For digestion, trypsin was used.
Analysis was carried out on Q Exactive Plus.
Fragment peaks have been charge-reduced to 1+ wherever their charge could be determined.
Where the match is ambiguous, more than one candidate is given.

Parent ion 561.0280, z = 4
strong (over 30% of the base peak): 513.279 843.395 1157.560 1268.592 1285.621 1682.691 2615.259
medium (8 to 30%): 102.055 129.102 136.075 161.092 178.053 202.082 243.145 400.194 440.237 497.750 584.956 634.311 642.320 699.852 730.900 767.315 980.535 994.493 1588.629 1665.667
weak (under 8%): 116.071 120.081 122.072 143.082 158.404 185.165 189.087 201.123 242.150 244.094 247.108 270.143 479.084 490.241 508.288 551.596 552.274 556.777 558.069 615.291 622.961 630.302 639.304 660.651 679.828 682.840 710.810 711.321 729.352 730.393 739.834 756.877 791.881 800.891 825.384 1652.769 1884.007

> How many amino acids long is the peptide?
Length: 19 residues.

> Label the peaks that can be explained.
508.29,y4
440.24,y8 2+
994.49,y9 +D
497.75,y9 2+
1157.56,y10 +Y
1285.62,y11 +Q
699.85,y12 2+ +L
756.88,y13 2+ +N
400.19,b3 +RQD
513.28,b4 +I
642.32,b5 +E
729.35,b6 +S
843.40,b7 +N
1268.59,y11-NH3
634.31,y11-H2O 2+
791.88,y14-NH3 2+
825.38,b7-H2O
556.78,parent-NH3 4+
202.08,int SN
242.15,int LQ
244.09,int QD
102.06,E immonium
136.08,Y immonium

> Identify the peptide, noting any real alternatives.
#1 RQDIESNLQYDAGDKGIYR (99%)

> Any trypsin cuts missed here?
The missed-cleavage count is 2, with no cut after R1 and K15.

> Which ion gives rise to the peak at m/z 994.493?
The identity of the m/z 994.493 peak is y9: the last 9 residues (DAGDKGIYR), charge 1+.